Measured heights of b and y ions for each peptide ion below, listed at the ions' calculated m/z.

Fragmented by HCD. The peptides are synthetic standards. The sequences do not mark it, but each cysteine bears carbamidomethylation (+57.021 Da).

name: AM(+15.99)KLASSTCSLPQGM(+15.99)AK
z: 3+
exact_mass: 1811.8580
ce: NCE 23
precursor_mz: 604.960
mz_array: [147.113, 218.150, 219.080, 324.163, 347.175, 365.185, 380.705, 403.707, 422.207, 424.221, 460.259, 483.723, 504.236, 527.239, 531.296, 550.265, 554.760, 583.781, 598.276, 618.328, 632.307, 641.792, 647.318, 696.336, 705.360, 760.402, 797.900, 806.408, 833.883, 847.434, 871.418, 966.438, 1007.465, 1053.470, 1108.513, 1166.554]
intensity_array: [0.9, 1.0, 1.5, 34.8, 1.1, 0.3, 3.5, 1.5, 3.8, 0.7, 1.4, 3.6, 4.5, 8.8, 3.7, 2.5, 1.8, 8.3, 1.4, 2.1, 0.5, 0.7, 100.0, 0.6, 1.5, 5.3, 1.8, 2.7, 0.4, 10.7, 0.3, 1.5, 3.2, 5.6, 0.3, 6.5]
ann: ["y1", "y2", "b2", "y6^2", "b3", "y3", "y7^2", "b8^2", "y4", "y8^2", "b4", "b9^2", "y9^2", "b10^2", "b5", "y5", "y10^2", "b11^2", "y11^2", "b6", "b12^2", "y12^2", "y6", "b13^2", "b7", "y7", "y15^2", "b8", "b16^2", "y8", "y16^2", "b9", "y9", "b10", "y10", "b11"]

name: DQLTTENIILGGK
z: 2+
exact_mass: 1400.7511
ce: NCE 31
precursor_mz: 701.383
mz_array: [147.113, 204.134, 244.093, 261.156, 357.177, 374.240, 458.225, 472.774, 487.324, 559.272, 600.408, 688.315, 714.451, 843.493, 915.442, 944.541, 1045.589, 1158.673]
intensity_array: [2.2, 4.8, 100.0, 23.7, 14.4, 25.0, 8.9, 1.0, 14.9, 6.0, 3.9, 0.6, 10.9, 13.0, 1.9, 32.3, 55.7, 28.6]
ann: ["y1", "y2", "b2", "y3", "b3", "y4", "b4", "y9^2", "y5", "b5", "y6", "b6", "y7", "y8", "b8", "y9", "y10", "y11"]

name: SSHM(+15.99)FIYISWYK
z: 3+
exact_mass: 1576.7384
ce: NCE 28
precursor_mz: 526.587
mz_array: [147.113, 175.071, 303.621, 310.176, 312.130, 348.689, 360.163, 430.221, 441.694, 459.166, 496.255, 541.752, 583.287, 606.234, 696.372, 719.318, 859.435, 882.381, 972.519, 995.466]
intensity_array: [6.8, 1.6, 6.8, 29.1, 5.7, 6.2, 7.2, 5.7, 3.7, 17.6, 16.9, 0.7, 100.0, 66.8, 67.4, 47.7, 93.9, 24.8, 2.0, 0.9]
ann: ["y1", "b2", "b5^2", "y2", "b3", "y5^2", "b6^2", "y6^2", "b7^2", "b4", "y3", "b9^2", "y4", "b5", "y5", "b6", "y6", "b7", "y7", "b8"]

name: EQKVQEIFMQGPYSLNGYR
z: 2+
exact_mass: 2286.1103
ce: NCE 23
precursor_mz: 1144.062
mz_array: [175.119, 386.203, 395.204, 485.272, 509.247, 613.330, 855.457, 969.479, 1002.525, 1015.512, 1026.500, 1079.541, 1133.566, 1154.559, 1261.625, 1285.599, 1318.646, 1432.668]
intensity_array: [17.1, 15.5, 100.0, 75.0, 16.9, 19.1, 57.6, 18.4, 25.5, 78.7, 96.0, 83.3, 50.6, 41.8, 83.4, 45.3, 17.4, 48.8]
ann: ["y1", "b3", "y3", "b4", "y4", "b5", "b7", "y8", "b8", "y17^2", "y9", "y18^2", "b9", "y10", "b10", "y11", "b11", "y12"]

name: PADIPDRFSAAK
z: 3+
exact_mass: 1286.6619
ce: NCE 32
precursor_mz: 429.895
mz_array: [147.113, 169.097, 218.150, 284.124, 289.187, 340.198, 376.219, 383.198, 397.208, 397.711, 446.238, 456.732, 494.261, 500.248, 502.780, 523.287, 535.767, 560.293, 571.285, 595.812, 609.288, 679.389, 765.389, 794.416, 891.468, 912.457, 999.489, 1004.552, 1070.526, 1119.579]
intensity_array: [50.0, 25.2, 19.8, 68.1, 4.3, 10.2, 4.2, 2.8, 10.0, 0.9, 91.3, 1.7, 1.5, 6.2, 48.8, 3.8, 2.9, 17.7, 1.7, 39.1, 0.6, 9.5, 1.5, 7.3, 100.0, 0.7, 2.6, 3.2, 3.9, 1.5]
ann: ["y1", "b2", "y2", "b3", "y3", "y6^2", "y4", "b7^2", "b4", "y7^2", "y8^2", "b8^2", "b5", "b9^2", "y9^2", "y5", "b10^2", "y10^2", "b11^2", "y11^2", "b6", "y6", "b7", "y7", "y8", "b8", "b9", "y9", "b10", "y10"]

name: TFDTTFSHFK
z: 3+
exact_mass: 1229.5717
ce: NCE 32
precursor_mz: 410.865
mz_array: [147.113, 216.124, 249.123, 259.640, 294.181, 333.174, 364.150, 383.698, 431.240, 434.222, 491.735, 518.272, 566.246, 665.341, 766.388, 867.436, 982.463]
intensity_array: [29.4, 3.6, 31.5, 4.9, 66.0, 9.7, 14.2, 15.9, 53.4, 6.2, 5.6, 100.0, 1.3, 98.7, 83.2, 23.7, 15.0]
ann: ["y1", "y3^2", "b2", "y4^2", "y2", "y5^2", "b3", "y6^2", "y3", "y7^2", "y8^2", "y4", "b5", "y5", "y6", "y7", "y8"]

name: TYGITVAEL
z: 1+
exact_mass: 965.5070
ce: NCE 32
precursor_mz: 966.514
mz_array: [261.145, 265.118, 322.140, 332.182, 431.250, 435.224, 532.298, 536.271, 635.340, 706.377]
intensity_array: [5.3, 44.3, 100.0, 9.7, 2.5, 18.5, 2.0, 14.4, 7.5, 5.9]
ann: ["y2", "b2", "b3", "y3", "y4", "b4", "y5", "b5", "b6", "b7"]

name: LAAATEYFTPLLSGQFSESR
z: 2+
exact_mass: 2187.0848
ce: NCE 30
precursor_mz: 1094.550
mz_array: [185.128, 256.166, 478.226, 557.293, 625.294, 720.356, 810.374, 867.425, 897.406, 1010.490, 1220.627, 1321.675, 1468.743, 1631.806, 1760.849]
intensity_array: [8.8, 15.7, 6.0, 5.9, 7.5, 10.7, 11.3, 7.9, 20.0, 11.8, 100.0, 49.4, 34.7, 21.9, 7.1]
ann: ["b2", "b3", "y4", "b6", "y5", "b7", "y7", "b8", "y8", "y9", "y11", "y12", "y13", "y14", "y15"]

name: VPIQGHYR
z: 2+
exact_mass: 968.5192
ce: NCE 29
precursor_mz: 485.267
mz_array: [175.119, 197.128, 310.213, 330.664, 338.182, 387.206, 435.733, 438.271, 475.241, 495.293, 532.263, 632.352, 660.321, 773.405, 870.458]
intensity_array: [6.3, 13.3, 2.3, 2.7, 2.8, 6.7, 100.0, 2.0, 2.9, 0.4, 26.3, 0.3, 52.9, 31.8, 14.9]
ann: ["y1", "b2", "b3", "y5^2", "y2", "y6^2", "y7^2", "b4", "y3", "b5", "y4", "b6", "y5", "y6", "y7"]

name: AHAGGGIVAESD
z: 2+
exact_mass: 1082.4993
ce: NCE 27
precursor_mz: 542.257
mz_array: [134.045, 209.103, 221.077, 280.140, 332.182, 350.119, 367.701, 421.157, 432.222, 451.205, 564.289, 663.357, 734.394, 863.437]
intensity_array: [43.2, 5.3, 100.0, 5.6, 23.2, 14.8, 41.3, 28.3, 24.0, 3.8, 38.4, 83.6, 56.5, 66.6]
ann: ["y1", "b2", "y2", "b3", "b8^2", "y3", "b9^2", "y4", "b10^2", "b6", "b7", "b8", "b9", "b10"]

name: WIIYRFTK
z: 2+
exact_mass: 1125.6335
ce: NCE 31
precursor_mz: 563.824
mz_array: [147.113, 248.160, 300.171, 395.229, 413.255, 414.242, 470.784, 551.330, 714.393, 732.419, 827.477, 879.488, 940.561, 980.535]
intensity_array: [3.2, 1.4, 18.3, 1.2, 1.6, 5.9, 3.2, 3.5, 26.5, 1.5, 100.0, 1.2, 26.2, 2.6]
ann: ["y1", "y2", "b2", "y3", "b3", "y6^2", "y7^2", "y4", "y5", "b5", "y6", "b6", "y7", "b7"]

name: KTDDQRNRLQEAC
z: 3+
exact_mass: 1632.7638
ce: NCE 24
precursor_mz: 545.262
mz_array: [179.048, 230.150, 250.086, 345.177, 372.685, 379.128, 460.204, 564.299, 587.791, 628.329, 645.304, 692.850, 702.818, 728.369, 753.342]
intensity_array: [22.7, 1.6, 3.5, 2.3, 0.5, 0.7, 34.1, 0.7, 100.0, 1.8, 7.3, 5.0, 15.0, 25.0, 64.1]
ann: ["y1", "b2", "y2", "b3", "b6^2", "y3", "b4", "b9^2", "y9^2", "b10^2", "y10^2", "b11^2", "y11^2", "b12^2", "y12^2"]

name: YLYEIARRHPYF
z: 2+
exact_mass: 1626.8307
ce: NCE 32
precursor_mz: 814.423
mz_array: [277.155, 329.150, 426.202, 530.296, 533.296, 563.261, 569.261, 601.825, 719.362, 731.883, 732.891, 909.483, 1065.584]
intensity_array: [100.0, 39.1, 98.7, 99.3, 39.6, 29.1, 24.7, 57.5, 34.1, 23.7, 60.5, 26.1, 28.0]
ann: ["b2", "y2", "y3", "y8^2", "b8^2", "y4", "b4", "b9^2", "y5", "b11^2", "y11^2", "b7", "b8"]